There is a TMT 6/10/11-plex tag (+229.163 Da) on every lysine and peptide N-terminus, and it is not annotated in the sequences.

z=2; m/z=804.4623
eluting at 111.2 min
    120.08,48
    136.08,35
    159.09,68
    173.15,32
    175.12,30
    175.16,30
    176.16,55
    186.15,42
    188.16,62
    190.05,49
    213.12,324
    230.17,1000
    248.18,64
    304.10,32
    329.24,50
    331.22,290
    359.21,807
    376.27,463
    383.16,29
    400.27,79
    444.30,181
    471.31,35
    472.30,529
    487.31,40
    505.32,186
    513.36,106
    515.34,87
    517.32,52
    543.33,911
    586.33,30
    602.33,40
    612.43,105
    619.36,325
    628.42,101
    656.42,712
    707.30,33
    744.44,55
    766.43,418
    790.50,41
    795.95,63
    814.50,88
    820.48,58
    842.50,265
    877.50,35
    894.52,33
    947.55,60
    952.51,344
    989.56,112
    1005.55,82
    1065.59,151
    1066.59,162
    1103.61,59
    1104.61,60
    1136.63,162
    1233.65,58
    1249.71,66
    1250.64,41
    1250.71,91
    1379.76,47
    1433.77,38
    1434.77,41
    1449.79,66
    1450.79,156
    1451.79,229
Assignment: EIALWFNEK
Confidence in the match: 0.99
Theoretical neutral mass: 1606.9125 Da
Backbone bonds with an ion: 8 of 8
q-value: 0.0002
Protein's organism: Drosophila melanogaster
Neutral mass: 1606.910 Da
Residues whose order the peaks leave open: none
Peaks accounted for: immonium F = 120.08; immonium W = 159.09; tag ion = 230.17; a1 = 331.22; b1 = 359.21; y1 = 376.27; a2 = 444.30; b2 = 472.30; y2-H2O = 487.31; y2 = 505.32; a3 = 515.34; b3 = 543.33; y3-NH3 = 602.33; y3 = 619.36; a4 = 628.42; b4 = 656.42; y4 = 766.43; parent-NH3^2 = 795.95; a5 = 814.50; b5 = 842.50; y5 = 952.51; b6 = 989.56; y6 = 1065.59; y6 isotope = 1066.59; b7 = 1103.61; b7 isotope = 1104.61; y7 = 1136.63; y8 = 1249.71; y8 isotope = 1250.71

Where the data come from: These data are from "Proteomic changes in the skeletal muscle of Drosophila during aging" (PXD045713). organism=Drosophila melanogaster. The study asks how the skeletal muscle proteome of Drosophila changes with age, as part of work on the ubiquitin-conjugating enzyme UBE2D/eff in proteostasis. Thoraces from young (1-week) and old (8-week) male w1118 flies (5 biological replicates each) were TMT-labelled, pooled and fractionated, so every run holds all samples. Sample conditions: run type: fraction series; strain: w1118; material: thorax (skeletal muscle), male; mixed conditions: age 1 week and 8 weeks; fraction: 2. The protease used was trypsin. Instrument used: Orbitrap Fusion. Fragmentation used: HCD.